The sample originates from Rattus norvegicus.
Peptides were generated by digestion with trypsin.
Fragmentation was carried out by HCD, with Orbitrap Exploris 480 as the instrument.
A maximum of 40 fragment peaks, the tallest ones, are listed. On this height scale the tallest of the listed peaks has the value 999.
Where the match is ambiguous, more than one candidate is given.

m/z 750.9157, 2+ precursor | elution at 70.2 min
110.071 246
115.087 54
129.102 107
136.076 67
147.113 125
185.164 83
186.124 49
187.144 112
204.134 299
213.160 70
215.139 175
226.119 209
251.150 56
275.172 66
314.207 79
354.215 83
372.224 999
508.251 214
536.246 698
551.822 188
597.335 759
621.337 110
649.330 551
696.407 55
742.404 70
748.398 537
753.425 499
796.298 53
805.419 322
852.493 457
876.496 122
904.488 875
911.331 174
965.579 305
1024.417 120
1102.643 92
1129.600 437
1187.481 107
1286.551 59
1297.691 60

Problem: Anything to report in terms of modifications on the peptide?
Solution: Affirmative: cyclisation to pyroglutamate on the N-terminus.

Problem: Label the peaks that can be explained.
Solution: y4 372.224 | b9 904.488 | y6 597.335 | b5 536.246 | b6 649.330 | b7 748.398 | y8 753.425 | y9 852.493 | b11 1129.600 | b8 805.419 | y10 965.579 | y2 204.134 | immonium H 110.071 | a5 508.251 | internal PQ 226.119 | y11++ 551.822 | y1 147.113 | a9 876.496 | a6 621.337 | y1-H2O 129.102 | y11 1102.643 | internal LV-CO 185.164 | y4-H2O 354.215 | internal LV 213.160 | p-NH3++ 742.404 | y3 275.172 | b13 1297.691 | internal LH 251.150 | y7 696.407 | y2-H2O 186.124

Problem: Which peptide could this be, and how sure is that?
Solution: (pyro)-QSSLHLVGVPQPAGK [high, 99%]

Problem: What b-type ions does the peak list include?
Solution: b5, b6, b7, b8, b9, b11 and b13.

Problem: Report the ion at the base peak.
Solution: The peak at m/z 372.224 is the ion y4, which here means the last 4 residues (PAGK), charge 1+.

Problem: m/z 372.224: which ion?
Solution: The signal at m/z 372.224 is annotated y4: the last 4 residues (PAGK), charge 1+.

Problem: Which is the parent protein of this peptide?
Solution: Cytochrome P450, family 39, subfamily a, polypeptide 1 (Cyp39a1, D4AE09), residues 412 to 426.